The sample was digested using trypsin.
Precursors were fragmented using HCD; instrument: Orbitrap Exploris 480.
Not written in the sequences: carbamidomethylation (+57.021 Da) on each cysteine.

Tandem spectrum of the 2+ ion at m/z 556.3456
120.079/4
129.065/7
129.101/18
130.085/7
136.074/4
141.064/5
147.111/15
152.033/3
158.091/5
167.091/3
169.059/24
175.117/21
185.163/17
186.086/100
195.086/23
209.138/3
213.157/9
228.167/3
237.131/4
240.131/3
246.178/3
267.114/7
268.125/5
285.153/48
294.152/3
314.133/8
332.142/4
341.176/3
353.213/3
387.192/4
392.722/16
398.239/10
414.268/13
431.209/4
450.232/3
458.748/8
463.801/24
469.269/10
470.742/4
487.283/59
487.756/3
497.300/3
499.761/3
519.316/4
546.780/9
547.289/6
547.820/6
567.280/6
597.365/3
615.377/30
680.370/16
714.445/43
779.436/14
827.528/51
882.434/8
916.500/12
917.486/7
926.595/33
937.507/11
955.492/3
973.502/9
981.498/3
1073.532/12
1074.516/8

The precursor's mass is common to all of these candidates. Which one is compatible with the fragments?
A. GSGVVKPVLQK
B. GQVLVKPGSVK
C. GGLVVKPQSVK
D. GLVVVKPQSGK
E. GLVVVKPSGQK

B, GQVLVKPGSVK. Matched ions (b and y): 1 for A, 13 for B, 2 for C, 1 for D and 1 for E.

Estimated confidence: 0.99
Peak assignments: y1-H2O+ = 129.101; y1-NH3+ = 130.085; y1+ = 147.111; a2+ = 158.091; b2-NH3+ = 169.059; VL-CO internal = 185.163; b2+ = 186.086; VL internal = 213.157; y2-H2O+ = 228.167; y2+ = 246.178; b3-NH3+ = 268.125; b3+ = 285.153; b7-NH3++ = 353.213; b4+ = 398.239; y8++ = 414.268; y9++ = 463.801; y5-H2O+ = 469.269; y5+ = 487.283; b5+ = 497.300; y10-NH3++ = 519.316; y6-H2O+ = 597.365; y6+ = 615.377; y7+ = 714.445; y8+ = 827.528; y9+ = 926.595